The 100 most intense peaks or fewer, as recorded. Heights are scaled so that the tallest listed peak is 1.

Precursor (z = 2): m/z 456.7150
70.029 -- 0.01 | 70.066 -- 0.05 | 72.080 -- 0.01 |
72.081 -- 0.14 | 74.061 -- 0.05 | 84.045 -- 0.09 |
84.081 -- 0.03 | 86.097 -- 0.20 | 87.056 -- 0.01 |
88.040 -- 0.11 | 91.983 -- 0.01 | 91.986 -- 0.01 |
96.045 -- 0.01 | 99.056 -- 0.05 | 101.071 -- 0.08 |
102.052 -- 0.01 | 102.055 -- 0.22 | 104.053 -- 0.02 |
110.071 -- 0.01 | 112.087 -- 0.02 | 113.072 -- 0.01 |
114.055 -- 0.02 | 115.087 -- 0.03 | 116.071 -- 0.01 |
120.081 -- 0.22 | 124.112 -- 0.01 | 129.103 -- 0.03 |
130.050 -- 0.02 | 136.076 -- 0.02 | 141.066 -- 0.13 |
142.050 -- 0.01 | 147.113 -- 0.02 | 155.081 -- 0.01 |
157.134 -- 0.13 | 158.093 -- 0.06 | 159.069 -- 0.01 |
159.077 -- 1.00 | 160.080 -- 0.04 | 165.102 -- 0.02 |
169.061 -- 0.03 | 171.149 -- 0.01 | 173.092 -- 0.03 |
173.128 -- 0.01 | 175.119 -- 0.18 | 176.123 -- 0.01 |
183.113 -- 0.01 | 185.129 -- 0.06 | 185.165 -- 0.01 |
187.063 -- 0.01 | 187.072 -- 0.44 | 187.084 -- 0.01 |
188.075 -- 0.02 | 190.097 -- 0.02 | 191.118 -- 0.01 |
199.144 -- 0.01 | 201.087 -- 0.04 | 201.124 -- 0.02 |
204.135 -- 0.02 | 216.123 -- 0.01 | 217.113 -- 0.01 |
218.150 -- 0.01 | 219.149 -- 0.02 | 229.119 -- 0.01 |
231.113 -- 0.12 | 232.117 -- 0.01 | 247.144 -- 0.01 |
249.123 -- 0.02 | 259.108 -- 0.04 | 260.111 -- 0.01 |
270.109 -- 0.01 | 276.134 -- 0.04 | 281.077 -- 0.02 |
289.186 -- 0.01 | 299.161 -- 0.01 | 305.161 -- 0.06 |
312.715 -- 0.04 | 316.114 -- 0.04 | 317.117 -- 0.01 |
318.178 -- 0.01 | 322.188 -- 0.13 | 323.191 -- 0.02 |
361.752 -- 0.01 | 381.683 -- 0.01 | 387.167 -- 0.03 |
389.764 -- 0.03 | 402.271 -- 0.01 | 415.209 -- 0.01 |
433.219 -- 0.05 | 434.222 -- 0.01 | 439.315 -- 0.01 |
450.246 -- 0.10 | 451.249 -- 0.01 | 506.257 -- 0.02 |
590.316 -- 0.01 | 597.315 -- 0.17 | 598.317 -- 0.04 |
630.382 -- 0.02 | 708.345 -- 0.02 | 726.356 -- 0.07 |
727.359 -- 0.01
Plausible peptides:
1. DAEFQFR [98%]
Calculated mass: 911.4137 Da; Precursor mass error: +1.9 ppm; Intensity explained: 66%; Precursor neutral mass: 911.415 Da; Order not shown by the fragments: D1-A2
Fragment matches: 175.119 is y1 +R | 322.188 is y2 +F | 450.246 is y3 +Q | 597.315 is y4 +F | 299.161 is y4++ | 726.356 is y5 +E | 187.072 is b2 +DA | 316.114 is b3 +E | 158.093 is y1-NH3 | 305.161 is y2-NH3 | 433.219 is y3-NH3 | 708.345 is y5-H2O | 169.061 is b2-H2O | 88.040 is a1 | 159.077 is a2 | 173.092 is internal-AE-CO | 201.087 is internal-AE | 276.134 is internal-FQ | 84.045 is immonium E-H2O | 101.071 is immonium Q | 102.055 is immonium E | 112.087 is immonium R-NH3 | 120.081 is immonium F | 160.080 is a2 13C | 176.123 is y1 13C | 188.075 is b2 13C | 317.117 is b3 13C | 323.191 is y2 13C | 434.222 is y3-NH3 13C | 451.249 is y3 13C | 598.317 is y4 13C | 727.359 is y5 13C

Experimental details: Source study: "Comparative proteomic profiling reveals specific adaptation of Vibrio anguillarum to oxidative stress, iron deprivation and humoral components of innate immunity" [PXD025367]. Sample: Vibrio anguillarum. The proteins had been digested by trypsin. The instrument in this experiment was Q Exactive; ions were fragmented by HCD.